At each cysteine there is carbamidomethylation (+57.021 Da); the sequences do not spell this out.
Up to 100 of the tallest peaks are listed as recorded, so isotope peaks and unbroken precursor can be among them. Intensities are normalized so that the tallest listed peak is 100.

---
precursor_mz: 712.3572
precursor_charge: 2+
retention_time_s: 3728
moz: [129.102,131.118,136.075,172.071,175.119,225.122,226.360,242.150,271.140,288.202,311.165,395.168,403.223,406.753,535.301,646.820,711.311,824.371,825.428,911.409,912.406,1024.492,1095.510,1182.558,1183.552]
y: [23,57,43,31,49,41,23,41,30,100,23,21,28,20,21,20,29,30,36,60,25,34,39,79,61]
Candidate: IQSALSYEEDLR - 99%
Monoisotopic mass: 1422.6991 Da | Share of listed intensity explained: 61% | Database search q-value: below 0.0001 | Observed mass: 1422.700 Da | Stretches of unproven order: I1-Q2, S3-A4, Y7-E9
Fragment annotation:
immonium Y: 136.075
y1: 175.119
b2-NH3: 225.122
b2: 242.150
y2: 288.202
y3: 403.223
y6: 824.371
y7: 911.409
y7 iso1: 912.406
y8: 1024.492
y10: 1182.558
y10 iso1: 1183.552

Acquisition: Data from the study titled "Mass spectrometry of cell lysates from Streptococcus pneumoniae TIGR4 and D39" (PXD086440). Organisms in this study: Streptococcus pneumoniae TIGR4 and Streptococcus pneumoniae D39. Sample conditions: strain: TIGR4; genotype: wild type; material: cell lysate; extract: size-exclusion fractions 4-5, >10 kDa, SDS-PAGE band. Digestion protease: trypsin. Mass spectrometer: Q Exactive HF.